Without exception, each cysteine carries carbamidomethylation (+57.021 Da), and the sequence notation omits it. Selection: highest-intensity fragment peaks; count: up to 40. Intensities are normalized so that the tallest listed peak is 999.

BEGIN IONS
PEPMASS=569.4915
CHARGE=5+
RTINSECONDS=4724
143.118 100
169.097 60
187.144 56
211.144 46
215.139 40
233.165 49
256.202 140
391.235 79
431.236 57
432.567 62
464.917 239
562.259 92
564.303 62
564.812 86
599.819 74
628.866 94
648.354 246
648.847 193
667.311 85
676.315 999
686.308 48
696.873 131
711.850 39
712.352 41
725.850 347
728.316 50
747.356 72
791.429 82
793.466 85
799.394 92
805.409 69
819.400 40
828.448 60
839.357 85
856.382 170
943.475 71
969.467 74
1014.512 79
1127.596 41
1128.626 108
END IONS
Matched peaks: 431.236 (y3 +QQR); 828.448 (y6 +FIH); 943.475 (y7 +D); 1014.512 (y8 +A); 1127.596 (y9 +L); 564.303 (y9²⁺); 599.819 (y10²⁺ +A); 432.567 (y11³⁺ +P); 696.873 (y12²⁺ +P); 464.917 (y12³⁺); 562.259 (b9²⁺); 676.315 (b11²⁺ +LD); 725.850 (b12²⁺ +V); 667.311 (b11-H2O²⁺); 169.097 (internal-PA)
Interpretation: ERPQDRPEDLDVPPALADFIHQQR isolated at M+1, strong
Modified residues: none
Molecular formula: C123H192N38O40
Calculated monoisotopic mass: 2841.4158 Da
Intensity explained: 53%
Bond coverage: 10 of 23
Species: Homo sapiens

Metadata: The biological source of the sample is Homo sapiens. The sample: strain: NB4; material: cells; medium: RPMI-1640; method: label-free nanoLC-MS/MS, Q Exactive, Top10 HCD. Enzyme: trypsin. Fragmentation | HCD.